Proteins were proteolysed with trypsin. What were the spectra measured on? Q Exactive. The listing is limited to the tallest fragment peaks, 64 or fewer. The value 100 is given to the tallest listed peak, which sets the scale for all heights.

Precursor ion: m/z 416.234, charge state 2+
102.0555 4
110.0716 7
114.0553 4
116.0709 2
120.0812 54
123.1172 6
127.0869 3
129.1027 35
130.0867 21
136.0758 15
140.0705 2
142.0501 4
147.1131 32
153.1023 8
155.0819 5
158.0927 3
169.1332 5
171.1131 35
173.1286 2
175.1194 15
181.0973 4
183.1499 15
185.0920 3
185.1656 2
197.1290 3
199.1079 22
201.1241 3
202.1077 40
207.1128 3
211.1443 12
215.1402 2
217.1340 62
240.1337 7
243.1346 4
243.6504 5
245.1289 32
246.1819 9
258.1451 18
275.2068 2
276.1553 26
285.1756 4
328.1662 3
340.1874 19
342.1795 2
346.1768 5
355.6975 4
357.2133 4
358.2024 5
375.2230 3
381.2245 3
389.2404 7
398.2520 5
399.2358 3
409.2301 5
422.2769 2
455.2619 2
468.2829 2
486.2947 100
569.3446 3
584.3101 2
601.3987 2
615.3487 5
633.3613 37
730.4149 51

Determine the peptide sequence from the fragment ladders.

Taking the precursor at m/z 416.234 with its charge of 2+, we get a neutral mass of 830.453 Da.

Stepping through the y ions from the C-terminus, beginning from water plus a proton (19.018):
y1 147.1131: +128.0953 = K
y2 276.1553: +129.0422 = E
y3 389.2404: +113.0851 = L/I
y4 486.2947: +97.0543 = P
y5 633.3613: +147.0666 = F
y6 730.4149: +97.0536 = P
The gap from the last y ion to the whole peptide (MH+) is 101.05, which corresponds to T

b-ion series, N-terminus onward, starting at 1.007 (a proton):
b2 199.1079: +198.1006 = a gap that could be P + T
b3 346.1768: +147.0689 = F

The peptide comes out as TPFPIEK, calculated mass 830.454 Da. Telling L from I takes more than these masses.

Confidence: 0.99
Peak identities: 102.0555 = immonium E, 120.0812 = immonium F, 129.1027 = y1-H2O, 130.0867 = y1-NH3, 147.1131 = y1, 171.1131 = a2, 181.0973 = b2-H2O, 183.1499 = internal PI-CO, 199.1079 = b2, 211.1443 = internal PI, 215.1402 = internal IE-CO, 217.1340 = internal PF-CO, 243.1346 = internal IE, 243.6504 = y4^2, 245.1289 = internal PF, 258.1451 = y2-H2O, 276.1553 = y2, 328.1662 = b3-H2O, 340.1874 = internal PIE, 342.1795 = internal PFP, 346.1768 = b3, 389.2404 = y3, 468.2829 = y4-H2O, 486.2947 = y4, 584.3101 = internal PFPIE, 615.3487 = y5-H2O, 633.3613 = y5, 730.4149 = y6